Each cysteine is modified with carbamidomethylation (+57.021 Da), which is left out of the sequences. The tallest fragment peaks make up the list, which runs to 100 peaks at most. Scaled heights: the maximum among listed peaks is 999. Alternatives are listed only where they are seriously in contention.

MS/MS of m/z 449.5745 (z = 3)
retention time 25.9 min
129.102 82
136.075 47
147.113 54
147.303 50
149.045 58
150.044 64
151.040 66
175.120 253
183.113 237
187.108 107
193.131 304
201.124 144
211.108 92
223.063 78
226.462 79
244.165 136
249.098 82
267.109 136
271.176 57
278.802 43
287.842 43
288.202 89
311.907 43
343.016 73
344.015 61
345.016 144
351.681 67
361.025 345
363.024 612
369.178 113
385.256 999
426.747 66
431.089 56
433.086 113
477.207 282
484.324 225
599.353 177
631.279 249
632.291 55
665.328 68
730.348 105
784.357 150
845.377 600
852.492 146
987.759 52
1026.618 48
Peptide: EVEHPGVDVPLR (99%)
Molecular formula: C59H95N17O19
Share of listed intensity explained: 58%
Precursor neutral mass: 1345.702 Da
Labelled peaks:
y1	175.120
y2	288.202
y3	385.256
y3^2	193.131
y4	484.324
y5	599.353
y8	852.492
y8^2	426.747
y2-17	271.176
b2-18	211.108
b4-18	477.207
b6-18	631.279
b7-18	730.348
b8-18	845.377
a2	201.124
internal EH-18	249.098
internal EH	267.109
internal PGVD	369.178

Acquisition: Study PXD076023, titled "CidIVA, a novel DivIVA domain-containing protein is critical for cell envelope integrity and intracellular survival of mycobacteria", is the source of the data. FLAG immunoprecipitation from cell lysates; reduction with TCEP, alkylation with iodoacetamide, trypsin digestion 16 h at 37 °C, C18 cleanup; LC-MS/MS on Orbitrap, Proteome Discoverer results. Conditions of this sample: organism: Mycobacterium smegmatis; material: cell lysate immunoprecipitate; treatment: anti-FLAG pull-down; time: 12 h growth. Enzyme used for proteolysis: trypsin. MS instrument: orbitrap | fragmentation: HCD.